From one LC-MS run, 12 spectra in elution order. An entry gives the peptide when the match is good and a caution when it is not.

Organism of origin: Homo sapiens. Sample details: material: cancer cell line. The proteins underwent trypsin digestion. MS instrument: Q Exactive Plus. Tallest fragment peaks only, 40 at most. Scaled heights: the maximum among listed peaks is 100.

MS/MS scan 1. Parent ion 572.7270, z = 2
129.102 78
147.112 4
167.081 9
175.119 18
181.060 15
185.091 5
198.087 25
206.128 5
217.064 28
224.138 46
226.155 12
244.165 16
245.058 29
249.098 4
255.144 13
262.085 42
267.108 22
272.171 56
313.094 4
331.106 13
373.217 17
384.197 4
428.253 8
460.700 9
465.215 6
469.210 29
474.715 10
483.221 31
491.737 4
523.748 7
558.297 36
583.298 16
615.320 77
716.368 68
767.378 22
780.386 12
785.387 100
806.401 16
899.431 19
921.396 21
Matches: {"M[Oxidation]NS[Phospho]TGGQTPR": "99%"}
Source protein: Protein IWS1 homolog (IWS1, Q96ST2); Position in protein: 718-727; Neutral mass: 1143.439 Da
Labelled peaks:
- y1, 175.119
- b2-CH4SO, 198.087
- b2-NH3, 245.058
- y2-NH3, 255.144
- b2, 262.085
- y2, 272.171
- b3-H3PO4, 331.106
- y3, 373.217
- y5, 558.297
- y6, 615.320
- y7, 716.368
- y8-H3PO4, 785.387
- y9-H3PO4, 899.431

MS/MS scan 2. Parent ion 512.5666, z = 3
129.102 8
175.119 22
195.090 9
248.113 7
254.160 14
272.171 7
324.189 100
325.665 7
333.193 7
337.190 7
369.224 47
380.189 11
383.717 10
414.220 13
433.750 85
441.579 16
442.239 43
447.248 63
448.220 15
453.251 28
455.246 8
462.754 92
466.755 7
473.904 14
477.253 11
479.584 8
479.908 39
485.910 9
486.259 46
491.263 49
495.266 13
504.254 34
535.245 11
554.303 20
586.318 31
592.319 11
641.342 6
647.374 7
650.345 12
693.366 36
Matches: {"RPPRAS[Phospho]PTGS[Phospho]PPR": "95%"}
Source protein: Uncharacterized protein DKFZp434B061 (Q9UF83); Position in protein: 242-254; Neutral mass: 1534.678 Da
Labelled peaks:
- y1, 175.119
- b2, 254.160
- y2, 272.171
- b6-H3PO4++, 324.189
- y3, 369.224
- precursor-H3PO4+++, 479.908
- y5-H3PO4, 495.266
- b10-H3PO4++, 535.245
- b6-H3PO4, 647.374
- y7-H3PO4, 693.366

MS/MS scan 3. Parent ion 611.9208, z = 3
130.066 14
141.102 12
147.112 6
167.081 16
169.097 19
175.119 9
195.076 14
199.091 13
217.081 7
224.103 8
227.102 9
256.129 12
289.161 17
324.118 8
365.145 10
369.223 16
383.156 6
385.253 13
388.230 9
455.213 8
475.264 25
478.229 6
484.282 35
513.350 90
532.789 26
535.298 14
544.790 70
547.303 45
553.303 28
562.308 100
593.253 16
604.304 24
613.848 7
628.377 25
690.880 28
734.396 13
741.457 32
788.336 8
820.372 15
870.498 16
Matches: {"KGWSMS[Phospho]EQSEESVGGR": "45%", "KGWS[Phospho]MSEQSEESVGGR": "40%", "other": "15%"}
Localization is not certain.
Source protein: LIM domain and actin-binding protein 1 (LIMA1, Q9UHB6); Position in protein: 614-629; Neutral mass: 1832.741 Da
Labelled peaks, assuming the first:
- b2-NH3, 169.097
- y1, 175.119
- y3, 289.161
- y4, 388.230
- y5, 475.264
- y6, 604.304
- b7-H3PO4, 788.336
- y8, 820.372

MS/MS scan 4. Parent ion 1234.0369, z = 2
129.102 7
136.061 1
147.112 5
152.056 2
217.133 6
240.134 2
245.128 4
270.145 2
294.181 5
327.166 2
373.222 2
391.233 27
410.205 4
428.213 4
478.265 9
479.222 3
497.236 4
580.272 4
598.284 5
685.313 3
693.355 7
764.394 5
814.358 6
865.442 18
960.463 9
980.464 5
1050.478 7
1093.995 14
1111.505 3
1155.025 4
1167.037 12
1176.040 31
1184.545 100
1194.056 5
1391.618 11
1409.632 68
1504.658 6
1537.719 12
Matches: {"S[Phospho]ISGTSTSEKPNSMDTANTSPFK": "75%", "SIS[Phospho]GTSTSEKPNSMDTANTSPFK": "20%"}
Localization is not certain.
Source protein: Ras GTPase-activating protein nGAP (RASAL2, Q9UJF2); Position in protein: 16-38; Neutral mass: 2466.059 Da
Labelled peaks, assuming the first:
- y1-H2O, 129.102
- y1, 147.112
- PF-CO internal, 217.133
- PF internal, 245.128
- b3-H3PO4, 270.145
- y2, 294.181
- b4-H3PO4, 327.166
- y3-H2O, 373.222
- y3, 391.233
- b5-H3PO4, 428.213
- y4, 478.265
- y6, 693.355
- y7, 764.394
- y8, 865.442
- b10-H3PO4, 960.463
- y9, 980.464
- y20++, 1050.478
- y21++, 1093.995
- y10, 1111.505
- y13-H2O, 1391.618
- y13, 1409.632
- b15-H3PO4, 1504.658
- y14, 1537.719

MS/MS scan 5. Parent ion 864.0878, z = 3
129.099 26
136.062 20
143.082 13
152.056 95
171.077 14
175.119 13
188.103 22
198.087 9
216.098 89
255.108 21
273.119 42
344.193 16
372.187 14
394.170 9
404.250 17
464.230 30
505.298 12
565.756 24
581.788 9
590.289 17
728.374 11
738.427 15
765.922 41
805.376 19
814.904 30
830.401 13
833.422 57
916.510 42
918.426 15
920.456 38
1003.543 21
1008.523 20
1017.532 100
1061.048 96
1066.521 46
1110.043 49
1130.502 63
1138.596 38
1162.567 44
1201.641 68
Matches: {"NTGVSPASRPS[Phospho]PGTPTSPSNLTSGLK": "70%", "NTGVSPASRPSPGT[Phospho]PTSPSNLTSGLK": "10%", "NTGVSPAS[Phospho]RPSPGTPTSPSNLTSGLK": "10%"}
Localization is not certain.
Source protein: Regulation of nuclear pre-mRNA domain-containing protein 2 (RPRD2, Q5VT52); Position in protein: 469-494; Neutral mass: 2589.242 Da
Labelled peaks, assuming the first:
- a2, 188.103
- b2-H2O, 198.087
- b2, 216.098
- b3-H2O, 255.108
- b3, 273.119
- a4, 344.193
- b4, 372.187
- y4, 404.250
- y5, 505.298
- y9, 916.510
- y10, 1003.543
- y21-H3PO4++, 1017.532
- y22-H3PO4++, 1061.048
- y21++, 1066.521
- y22++, 1110.043
- y12, 1201.641

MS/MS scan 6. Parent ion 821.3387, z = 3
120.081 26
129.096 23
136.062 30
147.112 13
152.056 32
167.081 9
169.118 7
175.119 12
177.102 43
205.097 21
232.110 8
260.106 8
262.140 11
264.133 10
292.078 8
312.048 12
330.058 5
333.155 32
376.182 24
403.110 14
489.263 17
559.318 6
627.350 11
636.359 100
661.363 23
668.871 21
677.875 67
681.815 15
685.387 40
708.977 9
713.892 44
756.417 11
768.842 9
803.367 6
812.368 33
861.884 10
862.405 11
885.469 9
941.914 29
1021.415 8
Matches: {"GFQMC[Carbamidomethyl]VSSSSSS[Phospho]HDEAPVLNDK": "25%", "GFQMC[Carbamidomethyl]VSSSSS[Phospho]SHDEAPVLNDK": "15%", "GFQMC[Carbamidomethyl]VSSSS[Phospho]SSHDEAPVLNDK": "15%", "GFQMC[Carbamidomethyl]VSSS[Phospho]SSSHDEAPVLNDK": "10%", "other": "35%"}
Localization is not certain.
Neutral mass: 2460.994 Da
Labelled peaks, assuming the first:
- imm. F, 120.081
- y1, 147.112
- a2, 177.102
- b2, 205.097
- y2, 262.140
- b3, 333.155
- y3, 376.182
- y4, 489.263
- y6, 685.387
- y7, 756.417
- y8, 885.469

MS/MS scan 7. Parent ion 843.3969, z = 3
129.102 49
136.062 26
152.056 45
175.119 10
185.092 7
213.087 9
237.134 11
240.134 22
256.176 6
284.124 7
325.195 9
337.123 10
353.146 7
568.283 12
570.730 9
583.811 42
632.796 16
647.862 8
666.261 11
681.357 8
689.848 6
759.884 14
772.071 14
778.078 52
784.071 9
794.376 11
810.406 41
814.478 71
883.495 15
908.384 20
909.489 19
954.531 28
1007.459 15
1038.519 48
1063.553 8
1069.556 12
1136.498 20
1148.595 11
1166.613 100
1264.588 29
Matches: {"RVS[Phospho]QDLEVEKPDAS[Phospho]PTSLQLR": "99%"}
Source protein: SAM and SH3 domain-containing protein 1 (SASH1, O94885); Position in protein: 88-108; Neutral mass: 2527.169 Da
Labelled peaks:
- y1, 175.119
- PD-CO internal, 185.092
- PD internal, 213.087
- b2, 256.176
- PDA internal, 284.124
- b3-H3PO4, 325.195
- b5-H3PO4, 568.283
- b10-H3PO4++, 583.811
- b10++, 632.796
- y12-H3PO4++, 647.862
- b5, 666.261
- b6-H3PO4, 681.357
- b12-H3PO4++, 689.848
- b7-H3PO4, 810.406
- y7, 814.478
- y8-H3PO4, 883.495
- b7, 908.384
- b8-H3PO4, 909.489
- y9-H3PO4, 954.531
- b8, 1007.459
- b9-H3PO4, 1038.519
- y10-H3PO4, 1069.556
- b9, 1136.498
- b10-H3PO4, 1166.613
- b10, 1264.588

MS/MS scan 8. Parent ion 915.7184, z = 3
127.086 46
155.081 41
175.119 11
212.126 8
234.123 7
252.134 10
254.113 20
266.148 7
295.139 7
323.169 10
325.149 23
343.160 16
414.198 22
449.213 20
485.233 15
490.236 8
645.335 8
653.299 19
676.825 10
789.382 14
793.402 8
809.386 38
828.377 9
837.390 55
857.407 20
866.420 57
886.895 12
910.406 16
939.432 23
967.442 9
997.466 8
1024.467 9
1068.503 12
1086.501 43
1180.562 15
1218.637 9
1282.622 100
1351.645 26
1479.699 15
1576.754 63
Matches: {"[Acetyl]-AASAAAASAAAASAASGS[Phospho]PGPGEGS[Phospho]AGGEKR": "35%", "[Acetyl]-AASAAAASAAAASAAS[Phospho]GSPGPGEGS[Phospho]AGGEKR": "5%", "[Acetyl]-AASAAAAS[Phospho]AAAASAASGSPGPGEGS[Phospho]AGGEKR": "5%", "other": "55%"}
Localization is not certain.
Neutral mass: 2744.133 Da
Labelled peaks, assuming the first:
- y1, 175.119
- PGP internal, 252.134
- b3-H2O, 254.113
- b4-H2O, 325.149
- b4, 343.160
- b5, 414.198
- b6, 485.233
- y22-H3PO4++, 967.442
- y13-H3PO4, 1180.562
- b17-H2O, 1282.622

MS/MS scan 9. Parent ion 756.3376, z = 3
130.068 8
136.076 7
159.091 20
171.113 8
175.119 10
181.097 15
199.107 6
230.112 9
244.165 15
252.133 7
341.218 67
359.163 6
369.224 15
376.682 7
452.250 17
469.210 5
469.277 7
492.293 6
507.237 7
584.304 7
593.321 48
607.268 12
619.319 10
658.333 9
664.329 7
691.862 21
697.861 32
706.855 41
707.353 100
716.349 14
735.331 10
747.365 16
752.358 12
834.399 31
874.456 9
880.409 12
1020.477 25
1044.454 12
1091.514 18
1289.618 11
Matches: {"QTLS[Phospho]PDQQPTAWSYDQPPK": "98%"}
Source protein: Phosphatidylinositol 3,4,5-trisphosphate 5-phosphatase 1 (INPP5D, Q92835); Position in protein: 931-949; Neutral mass: 2265.991 Da
Labelled peaks:
- imm. Y, 136.076
- imm. W, 159.091
- y3++, 171.113
- PT-H2O internal, 181.097
- PT internal, 199.107
- b2, 230.112
- y2, 244.165
- y3, 341.218
- y4-NH3, 452.250
- y4, 469.277
- y5, 584.304
- y6, 747.365
- b7-H3PO4, 752.358
- y7, 834.399
- b8-H3PO4, 880.409
- y8, 1020.477
- y9, 1091.514
- y11, 1289.618

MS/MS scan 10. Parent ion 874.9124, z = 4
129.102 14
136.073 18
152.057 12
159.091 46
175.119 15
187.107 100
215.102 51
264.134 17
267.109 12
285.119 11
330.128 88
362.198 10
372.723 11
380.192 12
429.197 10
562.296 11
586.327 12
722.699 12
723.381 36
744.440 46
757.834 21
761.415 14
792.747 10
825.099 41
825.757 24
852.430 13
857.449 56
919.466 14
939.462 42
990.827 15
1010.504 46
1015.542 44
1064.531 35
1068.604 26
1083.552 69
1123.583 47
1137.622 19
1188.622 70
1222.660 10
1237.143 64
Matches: {"DVDVSEDS[Phospho]PPPLPERTPESFVLASEHNTPVR": "80%", "DVDVS[Phospho]EDSPPPLPERTPESFVLASEHNTPVR": "20%"}
Localization is not certain.
Source protein: Tyrosine-protein phosphatase non-receptor type 12 (PTPN12, Q05209); Position in protein: 666-696; Neutral mass: 3495.620 Da
Labelled peaks, assuming the first:
- y1, 175.119
- a2, 187.107
- b2, 215.102
- EH internal, 267.109
- b3, 330.128
- y6++, 362.198
- b4, 429.197
- y10++, 562.296
- y5, 586.327
- y19+++, 722.699
- y21+++, 792.747
- y22+++, 825.099
- y7, 852.430
- y23+++, 857.449
- y8, 939.462
- y9, 1010.504
- y19++, 1083.552
- y10, 1123.583
- y21++, 1188.622
- y11, 1222.660
- y22++, 1237.143

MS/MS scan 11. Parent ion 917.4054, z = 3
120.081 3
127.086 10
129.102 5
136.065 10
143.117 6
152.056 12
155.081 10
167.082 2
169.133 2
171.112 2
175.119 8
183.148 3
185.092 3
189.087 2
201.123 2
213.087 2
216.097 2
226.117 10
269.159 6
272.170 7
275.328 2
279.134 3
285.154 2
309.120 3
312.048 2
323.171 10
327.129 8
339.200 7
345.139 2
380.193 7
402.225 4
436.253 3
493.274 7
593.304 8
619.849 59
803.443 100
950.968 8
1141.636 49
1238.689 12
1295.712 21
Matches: {"ESQMT[Phospho]PSHGGS[Phospho]PVGPPQLPIMSSLR": "70%", "ESQMTPS[Phospho]HGGS[Phospho]PVGPPQLPIMSSLR": "10%", "ESQMT[Phospho]PS[Phospho]HGGSPVGPPQLPIMSSLR": "5%", "other": "15%"}
Localization is not certain.
Source protein: Peregrin (BRPF1, P55201); Position in protein: 916-940; Neutral mass: 2749.194 Da
Labelled peaks, assuming the first:
- GP-CO internal, 127.086
- GP internal, 155.081
- PS-H2O internal, 167.082
- y1, 175.119
- PS internal, 185.092
- a2, 189.087
- SL internal, 201.123
- SQ internal, 216.097
- PQ internal, 226.117
- PPQ internal, 323.171
- b3-H2O, 327.129
- PQL internal, 339.200
- b3, 345.139
- GPPQ internal, 380.193
- y7++, 402.225
- PPQL internal, 436.253
- y5, 593.304
- y11++, 619.849
- y7, 803.443
- y10, 1141.636
- y11, 1238.689
- y12, 1295.712

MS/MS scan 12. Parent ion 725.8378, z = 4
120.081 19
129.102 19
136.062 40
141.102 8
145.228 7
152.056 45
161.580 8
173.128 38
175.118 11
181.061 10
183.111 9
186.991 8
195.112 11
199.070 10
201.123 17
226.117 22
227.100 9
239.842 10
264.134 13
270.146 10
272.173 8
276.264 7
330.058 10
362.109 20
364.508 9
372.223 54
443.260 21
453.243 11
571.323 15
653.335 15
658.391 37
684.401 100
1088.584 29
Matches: {"TVLS[Phospho]LFDEEEDKMEDQNIIQAPQK": "55%", "other": "45%"}
Neutral mass: 2899.322 Da
Labelled peaks:
- imm. F, 120.081
- y1-H2O, 129.102
- a2, 173.128
- b2-H2O, 183.111
- b2, 201.123
- PQ internal, 226.117
- y3, 372.223
- y4, 443.260
- y5, 571.323
- y6, 684.401